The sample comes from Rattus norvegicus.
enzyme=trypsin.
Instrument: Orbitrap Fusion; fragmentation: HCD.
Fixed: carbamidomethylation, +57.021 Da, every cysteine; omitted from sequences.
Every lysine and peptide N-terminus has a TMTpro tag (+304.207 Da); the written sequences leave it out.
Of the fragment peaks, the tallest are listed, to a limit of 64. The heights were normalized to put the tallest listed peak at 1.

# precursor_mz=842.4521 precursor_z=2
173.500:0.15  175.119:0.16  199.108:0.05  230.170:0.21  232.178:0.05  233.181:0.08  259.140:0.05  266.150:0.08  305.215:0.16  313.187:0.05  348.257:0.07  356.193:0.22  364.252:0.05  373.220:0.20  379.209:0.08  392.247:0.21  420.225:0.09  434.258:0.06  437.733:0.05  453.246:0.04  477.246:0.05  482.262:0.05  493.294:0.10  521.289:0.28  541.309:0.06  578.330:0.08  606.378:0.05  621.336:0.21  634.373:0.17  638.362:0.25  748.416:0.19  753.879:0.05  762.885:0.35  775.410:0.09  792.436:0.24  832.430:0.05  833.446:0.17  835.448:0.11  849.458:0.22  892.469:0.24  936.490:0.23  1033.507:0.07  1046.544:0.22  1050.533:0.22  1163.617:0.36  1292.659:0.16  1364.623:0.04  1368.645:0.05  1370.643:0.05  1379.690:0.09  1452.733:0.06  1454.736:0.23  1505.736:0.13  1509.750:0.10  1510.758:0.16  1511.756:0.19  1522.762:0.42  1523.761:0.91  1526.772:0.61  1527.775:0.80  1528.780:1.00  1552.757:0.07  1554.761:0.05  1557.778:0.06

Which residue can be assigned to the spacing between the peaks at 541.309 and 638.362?
A residue mass of 97.053, that of proline (P), matches the observed gap of 97.053.

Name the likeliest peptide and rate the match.
SELNSGPGPPAPTR
Confidence: 99%

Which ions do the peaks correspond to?
mz,ion
175.119,y1+
373.220,y3+
541.309,y5+
638.362,y6+
792.436,y8+
849.458,y9+
936.490,y10+
1050.533,y11+
1163.617,y12+
1292.659,y13+
392.247,b1+
521.289,b2+
634.373,b3+
748.416,b4+
835.448,b5+
892.469,b6+
1046.544,b8+
259.140,y2-NH3+
356.193,y3-NH3+
621.336,y6-NH3+
775.410,y8-NH3+
832.430,y9-NH3+
1033.507,y11-NH3+
364.252,a1+
493.294,a2+
606.378,a3+
833.446,precursor-H2O++
199.108,internal PT
266.150,internal PPA
420.225,internal PGPPA
305.215,cleaved tag

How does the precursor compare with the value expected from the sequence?
Taking 842.4529 as the calculated m/z, the error equals -0.9 ppm.

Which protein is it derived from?
Autophagy related 2A (Atg2a, A0A8I6A310), residues 707 to 720.